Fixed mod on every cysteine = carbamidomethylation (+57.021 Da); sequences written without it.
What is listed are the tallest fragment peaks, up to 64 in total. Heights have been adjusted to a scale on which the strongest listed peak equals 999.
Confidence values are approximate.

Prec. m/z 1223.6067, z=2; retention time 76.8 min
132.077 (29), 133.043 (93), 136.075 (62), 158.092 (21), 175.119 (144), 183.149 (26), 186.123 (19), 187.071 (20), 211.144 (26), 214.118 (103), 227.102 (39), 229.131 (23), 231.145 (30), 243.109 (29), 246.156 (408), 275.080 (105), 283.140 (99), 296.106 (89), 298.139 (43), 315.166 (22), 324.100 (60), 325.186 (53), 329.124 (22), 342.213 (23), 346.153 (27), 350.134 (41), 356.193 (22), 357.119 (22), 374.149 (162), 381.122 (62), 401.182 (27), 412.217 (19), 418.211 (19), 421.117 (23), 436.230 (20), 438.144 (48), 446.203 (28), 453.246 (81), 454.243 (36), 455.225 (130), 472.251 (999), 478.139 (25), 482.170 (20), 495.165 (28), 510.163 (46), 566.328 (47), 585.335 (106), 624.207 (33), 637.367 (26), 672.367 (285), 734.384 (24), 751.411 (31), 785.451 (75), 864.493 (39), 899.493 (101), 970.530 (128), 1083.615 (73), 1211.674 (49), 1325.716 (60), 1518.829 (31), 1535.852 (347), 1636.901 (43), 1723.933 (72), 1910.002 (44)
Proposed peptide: VNCYGESTPLNQLANISIPEAR (prob. 99%)
Mods: only the fixed ones | Chemical formula: C104H168N30O36S | Theoretical neutral mass: 2445.1958 Da | Precursor mass error: +1.2 ppm | Explained intensity: 90% | Backbone bonds with an ion: 17 of 21 | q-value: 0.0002 | Source protein: Ribosome-recycling factor (frr, P61310) | Organism: Treponema denticola | Neutral mass: 2445.199 Da | Residues the ladder does not order: V1-N2, G5-E6, P9-L10, P19-E20
Fragment annotation: imm. C(cam) at 133.043, imm. Y at 136.075, y1-NH3 at 158.092, y1 at 175.119, int PL-CO at 183.149, a2 at 186.123, int GE at 187.071, int PL at 211.144, b2 at 214.118, int PE at 227.102, y2-NH3 at 229.131, int NQ at 243.109, y2 at 246.156, int NC at 275.080, int CY-CO at 296.106, int PEA at 298.139, int NIS at 315.166, int CY at 324.100, int PLN at 325.186, a3 at 346.153, int YGE at 350.134, int LNQ at 356.193, b3-NH3 at 357.119, b3 at 374.149, int CYG at 381.122, int NCY at 438.144, int PLNQ at 453.246, y4-H2O at 454.243, y4-NH3 at 455.225, y4 at 472.251, int NCYG at 495.165, int CYGE at 510.163, int PLNQL at 566.328, y5 at 585.335, int PLNQLA at 637.367, y6 at 672.367, y7 at 785.451, y8 at 899.493, y9 at 970.530, y10 at 1083.615, y11 at 1211.674, y12 at 1325.716, y14-NH3 at 1518.829, y14 at 1535.852, y15 at 1636.901, y16 at 1723.933, y18 at 1910.002

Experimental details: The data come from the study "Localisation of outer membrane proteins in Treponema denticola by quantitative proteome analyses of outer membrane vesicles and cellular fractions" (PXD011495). Species sampled: Treponema denticola ATCC 35405. Sample conditions: strain: ATCC 35405. Enzymatic digestion was performed using trypsin. Data acquired on Q Exactive.